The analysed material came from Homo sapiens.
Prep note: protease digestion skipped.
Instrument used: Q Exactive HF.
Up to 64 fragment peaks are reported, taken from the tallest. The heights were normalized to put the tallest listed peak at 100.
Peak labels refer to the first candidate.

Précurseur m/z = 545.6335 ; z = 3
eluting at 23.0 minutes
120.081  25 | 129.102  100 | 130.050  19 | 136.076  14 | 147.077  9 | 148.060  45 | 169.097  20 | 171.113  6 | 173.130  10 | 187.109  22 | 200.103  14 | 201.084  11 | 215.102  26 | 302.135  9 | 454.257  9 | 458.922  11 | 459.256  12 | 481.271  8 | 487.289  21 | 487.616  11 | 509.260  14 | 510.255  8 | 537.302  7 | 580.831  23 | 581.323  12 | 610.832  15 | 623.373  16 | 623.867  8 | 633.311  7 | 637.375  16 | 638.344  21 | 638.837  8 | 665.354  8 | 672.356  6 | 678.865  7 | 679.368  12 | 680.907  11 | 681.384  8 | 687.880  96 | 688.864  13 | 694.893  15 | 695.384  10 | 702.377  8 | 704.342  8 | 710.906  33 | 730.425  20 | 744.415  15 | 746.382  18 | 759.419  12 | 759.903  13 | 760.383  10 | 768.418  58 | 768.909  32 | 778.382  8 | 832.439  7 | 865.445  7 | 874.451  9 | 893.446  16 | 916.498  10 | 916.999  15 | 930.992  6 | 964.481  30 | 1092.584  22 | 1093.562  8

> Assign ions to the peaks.
m/z 120.081: immonium F
m/z 130.050: y1-H2O
m/z 148.060: y1
m/z 187.109: a2
m/z 215.102: b2
m/z 302.135: b3
m/z 610.832: y10²⁺
m/z 678.865: b12-H2O²⁺
m/z 679.368: b12-NH3²⁺
m/z 687.880: b12²⁺
m/z 702.377: y12-NH3²⁺
m/z 710.906: y12²⁺
m/z 744.415: b13²⁺
m/z 746.382: y6
m/z 759.419: y13-H2O²⁺
m/z 759.903: y13-NH3²⁺
m/z 768.418: y13²⁺
m/z 893.446: y7
m/z 964.481: y8
m/z 1092.584: y9

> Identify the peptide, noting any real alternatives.
VDSLKKAFSRQNIE
Chance of being right: 0.99

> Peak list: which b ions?
b2, b3, b12 and b13.

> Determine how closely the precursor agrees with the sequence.
Calculated m/z: 545.6335; error: -0.1 ppm.

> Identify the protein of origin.
Caveolae-associated protein 2 (CAVIN2, O95810), residues 239 to 252.